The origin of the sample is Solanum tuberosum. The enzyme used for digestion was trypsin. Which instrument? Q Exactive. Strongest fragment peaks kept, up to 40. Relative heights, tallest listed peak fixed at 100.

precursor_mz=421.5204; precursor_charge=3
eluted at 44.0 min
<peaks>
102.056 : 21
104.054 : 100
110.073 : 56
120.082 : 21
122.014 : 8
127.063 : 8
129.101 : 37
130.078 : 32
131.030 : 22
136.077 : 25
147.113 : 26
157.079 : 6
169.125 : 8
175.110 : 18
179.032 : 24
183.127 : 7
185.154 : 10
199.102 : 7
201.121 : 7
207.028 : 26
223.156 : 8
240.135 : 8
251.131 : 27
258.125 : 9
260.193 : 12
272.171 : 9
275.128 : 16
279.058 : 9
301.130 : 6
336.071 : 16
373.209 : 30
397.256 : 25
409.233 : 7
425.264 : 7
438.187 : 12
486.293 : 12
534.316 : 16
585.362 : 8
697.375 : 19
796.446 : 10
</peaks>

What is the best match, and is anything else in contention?
* MGC[+45.9877]EVYHHLK, confident

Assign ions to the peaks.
{"102.056": "imm(E)", "104.054": "imm(M)", "110.073": "imm(H)", "129.101": "y1-H2O+", "136.077": "imm(Y)", "147.113": "y1+", "260.193": "y2+", "336.071": "internal GC[+45.9877]E", "397.256": "y3+", "438.187": "internal YHH", "534.316": "y4+", "697.375": "y5+", "796.446": "y6+"}

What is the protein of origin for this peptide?
phosphopyruvate hydratase (KY290_038217, A0ABQ7TXS6), residues 189 to 198 (shared; other genes: 4).

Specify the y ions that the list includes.
y1, y2, y3, y4, y5 and y6.

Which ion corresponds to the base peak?
The signal at m/z 104.054 corresponds to imm(M), namely the immonium ion of methionine.